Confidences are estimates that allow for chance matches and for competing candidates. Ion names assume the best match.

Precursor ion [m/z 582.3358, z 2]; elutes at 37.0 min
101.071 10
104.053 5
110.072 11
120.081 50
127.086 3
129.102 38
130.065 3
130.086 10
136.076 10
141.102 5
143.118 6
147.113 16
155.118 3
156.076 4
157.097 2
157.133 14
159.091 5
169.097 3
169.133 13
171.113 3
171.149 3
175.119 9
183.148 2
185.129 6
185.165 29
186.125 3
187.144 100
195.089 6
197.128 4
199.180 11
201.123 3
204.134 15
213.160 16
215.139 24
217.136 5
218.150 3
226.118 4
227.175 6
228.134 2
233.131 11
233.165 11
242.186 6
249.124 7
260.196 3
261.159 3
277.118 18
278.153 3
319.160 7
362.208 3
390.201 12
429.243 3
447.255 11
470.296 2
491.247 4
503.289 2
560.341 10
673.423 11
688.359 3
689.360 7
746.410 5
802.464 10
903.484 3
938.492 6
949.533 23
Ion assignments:
- 147.113: y1+
- 204.134: y2+
- 319.160: y3+
- 447.255: y4+
- 560.341: y5+
- 673.423: y6+
- 802.464: y7+
- 949.533: y8+
- 215.139: b2+
- 362.208: b3+
- 491.247: b4+
- 129.102: y1-H2O+
- 130.086: y1-NH3+
- 429.243: y4-H2O+
- 197.128: b2-H2O+
- 187.144: a2+
- 199.180: internal-II-CO
- 227.175: internal-II
- 233.165: internal-IF-CO
- 242.186: internal-IK
- 249.124: internal-FE-CO
- 261.159: internal-IF
- 277.118: internal-FE
- 390.201: internal-IFE
- 470.296: internal-IIKD
- 120.081: immonium F
Hits:
- TIFEIIKDGK, 99%
Modified residues: none
Molecular formula: C54H90N12O16
Calculated monoisotopic mass: 1162.6598 Da
Share of listed intensity explained: 64%
Bond coverage: 8 of 9
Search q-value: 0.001
Protein: 60S acidic ribosomal protein P2 (PCOR1329_LOCUS30577, A0ABN9SLB0)
Order not fixed by the main ion series: T1-I2

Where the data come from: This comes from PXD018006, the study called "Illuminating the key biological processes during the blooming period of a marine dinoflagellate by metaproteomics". Organism of origin: Prorocentrum donghaiense. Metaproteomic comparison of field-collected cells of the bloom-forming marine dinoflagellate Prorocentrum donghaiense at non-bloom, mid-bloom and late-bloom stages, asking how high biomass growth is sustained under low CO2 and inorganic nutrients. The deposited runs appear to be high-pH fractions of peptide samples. Sample conditions: material: cells (field phytoplankton); setting: coastal sea, dinoflagellate bloom area; extract: tryptic peptides, high-pH reversed-phase fraction. The digesting enzyme was trypsin. Mass spectrometer Q Exactive HF, fragmentation HCD.